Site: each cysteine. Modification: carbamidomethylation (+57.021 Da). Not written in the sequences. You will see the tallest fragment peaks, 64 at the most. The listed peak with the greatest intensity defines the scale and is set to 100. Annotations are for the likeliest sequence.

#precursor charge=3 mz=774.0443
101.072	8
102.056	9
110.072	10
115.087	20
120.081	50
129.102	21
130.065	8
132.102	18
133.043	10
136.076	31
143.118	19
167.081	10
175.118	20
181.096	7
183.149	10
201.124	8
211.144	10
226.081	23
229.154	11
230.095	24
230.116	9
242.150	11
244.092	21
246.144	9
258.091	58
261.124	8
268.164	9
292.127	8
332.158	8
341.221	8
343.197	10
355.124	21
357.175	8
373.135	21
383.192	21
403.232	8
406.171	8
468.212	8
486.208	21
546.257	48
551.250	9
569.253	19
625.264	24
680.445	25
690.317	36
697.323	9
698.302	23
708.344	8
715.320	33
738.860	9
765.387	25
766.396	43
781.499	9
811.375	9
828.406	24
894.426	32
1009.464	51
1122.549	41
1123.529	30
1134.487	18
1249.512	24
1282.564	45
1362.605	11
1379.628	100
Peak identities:
* 132.102 = y1+
* 246.144 = y2+
* 765.387 = y6+
* 383.192 = y6++
* 894.426 = y7+
* 1009.464 = y8+
* 1122.549 = y9+
* 1282.564 = y10+
* 1379.628 = y11+
* 690.317 = y11++
* 244.092 = b2+
* 373.135 = b3+
* 715.320 = b7+
* 828.406 = b8+
* 357.175 = y3-H2O+
* 1362.605 = y11-NH3+
* 226.081 = b2-H2O+
* 355.124 = b3-H2O+
* 468.212 = b4-H2O+
* 569.253 = b5-H2O+
* 697.323 = b7-H2O+
* 698.302 = b7-NH3+
* 811.375 = b8-NH3+
* 102.056 = a1+
* 183.149 = internal LP-CO
* 211.144 = internal LP
* 230.095 = internal PC-CO
* 242.150 = internal GAL
* 258.091 = internal PC
* 343.197 = internal ITGA
* 120.081 = immonium F
* 133.043 = immonium C(cam)
Suggested sequence: ENEITGALLPCLDESRFENL
Estimated probability: 0.99
Also possible: none found
Modified residues: only the fixed ones; Mass error: +2.5 ppm; Cleavages seen: 12 of 19; Organism: Homo sapiens; Neutral mass: 2319.111 Da; Order not shown by the fragments: E1-N2, I4-A7, S15-E18

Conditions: Material from Homo sapiens was analysed. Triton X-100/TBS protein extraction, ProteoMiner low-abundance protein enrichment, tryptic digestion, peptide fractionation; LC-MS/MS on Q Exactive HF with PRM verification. Conditions of this sample: material: liver tissue; method: LC-MS/MS, Q Exactive HF. Fragmentation: HCD.